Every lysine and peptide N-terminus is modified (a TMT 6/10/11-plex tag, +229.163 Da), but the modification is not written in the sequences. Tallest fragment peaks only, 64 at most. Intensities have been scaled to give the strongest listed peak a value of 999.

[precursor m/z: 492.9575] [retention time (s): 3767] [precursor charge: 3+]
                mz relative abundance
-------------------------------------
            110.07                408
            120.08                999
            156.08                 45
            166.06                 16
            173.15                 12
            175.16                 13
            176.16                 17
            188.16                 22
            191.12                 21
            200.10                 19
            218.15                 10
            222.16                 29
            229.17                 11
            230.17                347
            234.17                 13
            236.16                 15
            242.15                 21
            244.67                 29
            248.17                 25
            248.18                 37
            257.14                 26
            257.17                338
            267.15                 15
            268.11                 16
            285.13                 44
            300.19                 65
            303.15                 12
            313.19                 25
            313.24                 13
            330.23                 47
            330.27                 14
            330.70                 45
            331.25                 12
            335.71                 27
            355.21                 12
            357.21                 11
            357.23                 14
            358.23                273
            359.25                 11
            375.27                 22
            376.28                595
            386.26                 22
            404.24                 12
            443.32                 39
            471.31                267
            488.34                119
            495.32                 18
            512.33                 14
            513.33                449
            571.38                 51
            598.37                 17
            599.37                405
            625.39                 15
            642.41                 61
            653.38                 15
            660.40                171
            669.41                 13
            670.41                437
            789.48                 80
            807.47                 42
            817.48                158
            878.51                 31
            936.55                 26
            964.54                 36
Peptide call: QLQAFFHK
Estimated probability: 0.99
Could also be: none
Modifications: only the fixed ones
Formula: C65[13C]8H111N15[15N]2O15
Backbone bonds with an ion: 7 of 7
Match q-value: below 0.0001
Measured neutral mass: 1475.851 Da
Order not fixed by the main ion series: none
Fragment matches:
- 110.07: Imm-H
- 120.08: Imm-F
- 200.10: QA internal
- 230.17: cleaved tag
- 242.15: LQ internal
- 257.14: FH-CO internal
- 257.17: y2²⁺
- 285.13: FH internal
- 313.19: LQA internal
- 330.23: a1
- 330.70: y3²⁺
- 358.23: b1
- 359.25: y1-NH3
- 376.28: y1
- 404.24: y4²⁺
- 443.32: a2
- 471.31: b2
- 495.32: y2-H2O
- 513.33: y2
- 571.38: a3
- 599.37: b3
- 642.41: a4
- 653.38: b4-NH3
- 660.40: y3
- 670.41: b4
- 789.48: a5
- 807.47: y4
- 817.48: b5
- 878.51: y5
- 936.55: a6
- 964.54: b6

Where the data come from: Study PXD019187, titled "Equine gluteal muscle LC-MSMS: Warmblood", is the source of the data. Sample source (organism): Equus caballus. Conditions of this sample: strain: Warmblood; material: gluteus medius muscle; mixed groups: myofibrillar myopathy and control horses in one TMT10 set; extract: RIPA buffer protein extract, tryptic peptides. The protease here was trypsin. MS/MS acquired on Q Exactive HF.